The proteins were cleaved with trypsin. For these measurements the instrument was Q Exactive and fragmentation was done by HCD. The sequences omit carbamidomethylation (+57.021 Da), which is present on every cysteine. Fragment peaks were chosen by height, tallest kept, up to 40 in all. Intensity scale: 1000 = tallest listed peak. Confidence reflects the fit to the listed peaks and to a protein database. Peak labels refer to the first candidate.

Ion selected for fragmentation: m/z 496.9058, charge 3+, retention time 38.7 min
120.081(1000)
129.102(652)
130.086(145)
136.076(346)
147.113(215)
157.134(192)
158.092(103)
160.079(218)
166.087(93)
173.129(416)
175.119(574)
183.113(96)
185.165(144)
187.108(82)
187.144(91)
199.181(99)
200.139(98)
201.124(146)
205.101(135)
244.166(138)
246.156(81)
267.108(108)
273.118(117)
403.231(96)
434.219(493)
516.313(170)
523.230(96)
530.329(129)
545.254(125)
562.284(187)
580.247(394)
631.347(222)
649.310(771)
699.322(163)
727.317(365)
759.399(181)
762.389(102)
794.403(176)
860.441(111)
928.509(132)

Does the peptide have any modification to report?
Yes. To be listed: oxidation on M12.

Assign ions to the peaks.
y1 175.119
y2 246.156
y6 649.310
y7 762.389
b2 267.108
b5 523.230
b6 580.247
b7 727.317
y1-NH3 158.092
a7 699.322
immonium F 120.081

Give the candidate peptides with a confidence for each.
{"HEQGAGFIAQGM[+15.9949]AR": 0.99}

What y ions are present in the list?
y1, y2, y6 and y7.

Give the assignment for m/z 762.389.
The peak at m/z 762.389 belongs to y7, i.e. the last 7 residues (IAQGMAR), charge 1+.